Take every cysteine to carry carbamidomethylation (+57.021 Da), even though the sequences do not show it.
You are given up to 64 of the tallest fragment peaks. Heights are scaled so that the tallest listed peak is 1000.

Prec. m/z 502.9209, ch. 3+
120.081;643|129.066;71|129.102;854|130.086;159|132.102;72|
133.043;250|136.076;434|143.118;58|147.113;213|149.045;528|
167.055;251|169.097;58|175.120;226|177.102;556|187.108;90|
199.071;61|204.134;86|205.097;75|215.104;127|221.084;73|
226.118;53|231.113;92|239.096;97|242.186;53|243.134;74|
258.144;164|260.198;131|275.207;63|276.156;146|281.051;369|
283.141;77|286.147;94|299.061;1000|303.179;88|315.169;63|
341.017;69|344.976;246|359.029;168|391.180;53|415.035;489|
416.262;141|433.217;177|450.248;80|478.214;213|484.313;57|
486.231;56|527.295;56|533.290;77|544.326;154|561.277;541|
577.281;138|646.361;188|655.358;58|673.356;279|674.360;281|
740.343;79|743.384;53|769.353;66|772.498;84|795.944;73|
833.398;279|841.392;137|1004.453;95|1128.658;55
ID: RFEQICEQIQR
Reliability: secure, 99%
Alternatives: none
Modifications: only the fixed ones
Explained intensity: 27%
Neutral mass: 1505.741 Da
Order not fixed by the main ion series: R1-E3
Fragment assignments: 120.081 [imm(F)], 133.043 [imm(C(cam))], 175.120 [y1], 286.147 [y2-NH3], 303.179 [y2], 416.262 [y3], 433.217 [b3], 527.295 [y4-NH3], 544.326 [y4], 561.277 [b4], 655.358 [y5-H2O], 673.356 [y5], 674.360 [b5], 833.398 [y6]

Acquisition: Proteolysis: trypsin. Run on Q Exactive HF.